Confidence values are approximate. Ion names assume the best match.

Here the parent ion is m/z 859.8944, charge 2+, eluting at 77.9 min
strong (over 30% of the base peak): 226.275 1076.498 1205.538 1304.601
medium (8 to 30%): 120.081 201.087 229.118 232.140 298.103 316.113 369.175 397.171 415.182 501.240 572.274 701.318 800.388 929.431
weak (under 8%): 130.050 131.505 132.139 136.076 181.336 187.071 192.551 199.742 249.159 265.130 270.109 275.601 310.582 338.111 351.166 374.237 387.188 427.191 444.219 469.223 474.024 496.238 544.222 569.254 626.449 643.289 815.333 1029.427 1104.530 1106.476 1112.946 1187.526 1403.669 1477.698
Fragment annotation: 232.140 y2 +GR, 444.219 y4 +PD, 501.240 y5 +G, 572.274 y6 +A, 701.318 y7 +E, 800.388 y8 +V, 929.431 y9 +E, 1076.498 y10 +F, 1205.538 y11 +E, 1304.601 y12 +V, 1403.669 y13 +V, 187.071 b2 +EG, 316.113 b3 +E, 415.182 b4 +V, 643.289 b6 +VE, 427.191 y4-NH3, 1187.526 y11-H2O, 298.103 b3-H2O, 397.171 b4-H2O, 496.238 b5-H2O, 387.188 a4, 201.087 int EA, 229.118 int EV, 270.109 int GPD, 120.081 imm. F
Ranking:
  EGEVVEFEVEAGPDGR (almost certain, 99%)
Mods: none
Chemical formula: C73H111N19O29
Theoretical neutral mass: 1717.7795 Da
Mass error: -3.1 ppm
Intensity explained: 64%
Bond coverage: 12 of 15
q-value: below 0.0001
Protein: Putative nucleic acid binding protein (Nab1, Q8GV23)
Taxon: Chlamydomonas reinhardtii
Order taken from the database: E1-G2, P13-D14, G15-R16

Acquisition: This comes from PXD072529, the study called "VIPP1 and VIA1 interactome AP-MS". Organisms in this study: Synechocystis sp. PCC 6803 and Chlamydomonas reinhardtii. Sample conditions: extract: co-immunoprecipitation eluate, in-gel trypsin digest. The peptides come from proteins digested with trypsin. Fragmentation mode: HCD.